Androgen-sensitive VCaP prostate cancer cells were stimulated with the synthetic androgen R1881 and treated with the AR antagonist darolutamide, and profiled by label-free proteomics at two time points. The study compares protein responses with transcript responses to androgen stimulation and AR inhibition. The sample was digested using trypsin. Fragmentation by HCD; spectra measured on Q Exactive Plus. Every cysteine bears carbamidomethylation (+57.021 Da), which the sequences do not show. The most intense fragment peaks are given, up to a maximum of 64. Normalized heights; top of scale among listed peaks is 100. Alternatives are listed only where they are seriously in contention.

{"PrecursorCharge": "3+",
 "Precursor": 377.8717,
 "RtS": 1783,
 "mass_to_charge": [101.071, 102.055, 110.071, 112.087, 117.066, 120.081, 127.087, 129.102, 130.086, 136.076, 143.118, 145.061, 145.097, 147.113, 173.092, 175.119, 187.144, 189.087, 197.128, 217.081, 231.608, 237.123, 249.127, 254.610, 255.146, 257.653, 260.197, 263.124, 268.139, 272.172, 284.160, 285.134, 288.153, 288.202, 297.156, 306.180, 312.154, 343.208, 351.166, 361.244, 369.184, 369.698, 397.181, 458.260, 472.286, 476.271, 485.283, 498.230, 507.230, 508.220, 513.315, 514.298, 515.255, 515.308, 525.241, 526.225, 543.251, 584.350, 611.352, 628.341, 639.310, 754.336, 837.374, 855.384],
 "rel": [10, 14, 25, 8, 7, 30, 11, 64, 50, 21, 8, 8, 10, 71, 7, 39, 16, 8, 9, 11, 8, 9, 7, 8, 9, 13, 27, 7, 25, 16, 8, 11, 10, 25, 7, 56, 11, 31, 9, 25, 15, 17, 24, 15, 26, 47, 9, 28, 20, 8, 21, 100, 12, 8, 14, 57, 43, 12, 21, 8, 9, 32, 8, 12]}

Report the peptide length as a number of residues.
9 residues.

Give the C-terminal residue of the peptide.
Lysine [K].

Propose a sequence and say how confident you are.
{"QREEIDTLK": "almost certain, 99%"}

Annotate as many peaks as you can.
101.07 a1, 102.06 imm. E, 112.09 imm. R-NH3, 129.10 y1-H2O, 130.09 y1-NH3, 147.11 y1, 260.20 y2, 263.12 b4-H2O++, 268.14 b2-NH3, 361.24 y3, 397.18 b3-NH3, 458.26 y4-H2O, 476.27 y4, 515.26 a4, 525.24 b4-H2O, 526.23 b4-NH3, 543.25 b4, 639.31 b5-NH3, 754.34 b6-NH3, 855.38 b7-NH3

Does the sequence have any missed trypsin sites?
1 missed, following R2.

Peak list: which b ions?
b4.

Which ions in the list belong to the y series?
y1, y2, y3 and y4.

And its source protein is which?
Protein phosphatase 1 regulatory subunit 21 (PPP1R21, Q6ZMI0), residues 759 to 767.